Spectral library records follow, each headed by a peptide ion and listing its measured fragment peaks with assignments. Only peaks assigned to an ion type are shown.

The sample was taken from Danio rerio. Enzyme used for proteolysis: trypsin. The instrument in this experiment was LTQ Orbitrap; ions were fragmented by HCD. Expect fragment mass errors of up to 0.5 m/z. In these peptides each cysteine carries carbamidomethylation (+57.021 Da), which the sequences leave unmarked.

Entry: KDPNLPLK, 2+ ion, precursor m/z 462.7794
147.15 336 y1
357.26 999 y3
358.22 252 y3 M+1
455.21 281 b4
470.36 154 y4
551.31 41 b5-NH3
568.32 56 b5
681.35 79 y6
778.36 369 b7
Reliability: fairly high